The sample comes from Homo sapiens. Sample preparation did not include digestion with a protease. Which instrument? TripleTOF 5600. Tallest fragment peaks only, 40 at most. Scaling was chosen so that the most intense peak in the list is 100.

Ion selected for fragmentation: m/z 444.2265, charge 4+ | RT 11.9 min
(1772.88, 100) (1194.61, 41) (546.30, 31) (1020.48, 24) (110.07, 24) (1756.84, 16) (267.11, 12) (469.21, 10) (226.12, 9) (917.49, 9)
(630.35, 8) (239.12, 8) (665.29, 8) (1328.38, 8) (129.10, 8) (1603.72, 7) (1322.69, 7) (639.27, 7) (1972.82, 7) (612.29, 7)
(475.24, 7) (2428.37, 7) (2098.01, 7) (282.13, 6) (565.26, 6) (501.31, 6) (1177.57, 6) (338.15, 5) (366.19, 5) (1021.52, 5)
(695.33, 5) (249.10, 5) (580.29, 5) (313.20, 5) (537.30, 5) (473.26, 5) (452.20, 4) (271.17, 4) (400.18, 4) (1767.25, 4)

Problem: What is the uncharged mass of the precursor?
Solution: First m/z − 1.00728, then × 4: 1772.877 Da.

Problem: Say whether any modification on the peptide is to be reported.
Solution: Modifications to report: none.

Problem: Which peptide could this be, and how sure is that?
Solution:
  HEANKCASFRENVLR [99%]

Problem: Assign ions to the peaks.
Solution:
* 110.07 = imm H
* 249.10 = b2-H2O
* 267.11 = b2
* 271.17 = y2-NH3
* 282.13 = b5-NH3++
* 338.15 = b3
* 452.20 = b4
* 501.31 = y4
* 537.30 = y9-H2O++
* 546.30 = y9++
* 580.29 = b5
* 630.35 = y5
* 665.29 = b6-H2O
* 1177.57 = y10-NH3
* 1194.61 = y10
* 1322.69 = y11

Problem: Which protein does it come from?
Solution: Serotransferrin (TF, Q29443, Bos taurus), residues 33 to 47.